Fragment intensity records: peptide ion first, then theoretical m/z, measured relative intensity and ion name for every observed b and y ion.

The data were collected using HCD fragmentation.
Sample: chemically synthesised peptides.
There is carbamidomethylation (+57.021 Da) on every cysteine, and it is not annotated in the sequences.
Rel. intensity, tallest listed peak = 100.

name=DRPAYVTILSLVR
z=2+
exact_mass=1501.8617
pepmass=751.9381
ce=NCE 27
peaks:
175.119;7 y(1),
272.135;14 b(2),
616.374;4 y(11)(2+),
664.882;1 b(12)(2+),
694.425;100 y(12)(2+),
801.519;2 y(7),
900.588;2 y(8),
1063.651;1 y(9),
1231.741;12 y(11),
1328.757;2 b(12)

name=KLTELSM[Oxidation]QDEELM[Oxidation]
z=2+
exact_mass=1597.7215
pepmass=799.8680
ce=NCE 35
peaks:
166.053;100 y(1),
242.186;5 b(2),
279.137;44 y(2),
343.234;4 b(3),
472.277;5 b(4),
531.760;3 b(9)(2+),
585.361;13 b(5),
596.282;2 b(10)(2+),
672.393;5 b(6),
819.428;4 b(7),
947.487;4 b(8),
1062.514;5 b(9),
1191.556;5 b(10),
1320.599;7 b(11),
1433.683;2 b(12)

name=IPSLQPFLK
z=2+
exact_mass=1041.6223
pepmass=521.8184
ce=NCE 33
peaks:
147.113;8 y(1),
211.144;5 b(2),
260.197;4 y(2),
298.176;3 b(3),
465.276;100 y(8)(2+),
504.318;22 y(4),
539.319;2 b(5),
632.377;4 y(5),
745.461;11 y(6),
783.440;3 b(7),
832.493;33 y(7),
929.545;21 y(8)